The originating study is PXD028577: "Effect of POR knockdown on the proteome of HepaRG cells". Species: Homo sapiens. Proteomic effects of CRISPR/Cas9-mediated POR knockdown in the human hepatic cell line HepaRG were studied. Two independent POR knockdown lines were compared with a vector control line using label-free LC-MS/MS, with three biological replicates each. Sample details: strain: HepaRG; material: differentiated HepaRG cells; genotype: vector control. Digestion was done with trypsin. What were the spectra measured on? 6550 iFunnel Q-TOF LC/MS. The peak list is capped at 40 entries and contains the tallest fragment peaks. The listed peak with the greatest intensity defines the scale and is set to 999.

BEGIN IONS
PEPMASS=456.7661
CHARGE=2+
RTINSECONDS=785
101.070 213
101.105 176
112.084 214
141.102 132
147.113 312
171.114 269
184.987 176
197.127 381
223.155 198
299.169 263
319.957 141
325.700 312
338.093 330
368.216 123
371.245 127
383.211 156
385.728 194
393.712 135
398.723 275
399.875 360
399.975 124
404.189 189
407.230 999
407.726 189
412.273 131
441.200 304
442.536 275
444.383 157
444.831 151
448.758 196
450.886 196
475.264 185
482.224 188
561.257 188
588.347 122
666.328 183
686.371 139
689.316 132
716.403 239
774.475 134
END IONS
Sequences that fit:
1) VPAGLEK[+43.0058]R, 0.90
Mods: carbamylation on K7
Share of listed intensity explained: 25%
Backbone bonds with an ion: 4 of 7
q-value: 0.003
Order not shown by the fragments: A3-G4, E6-R8
Peaks accounted for:
| m/z | ion |
|---|---|
| 197.127 | b2 |
| 398.723 | y7-NH3²⁺ |
| 407.230 | y7²⁺ |
| 475.264 | y3 |
| 588.347 | y4 |
| 716.403 | y6 |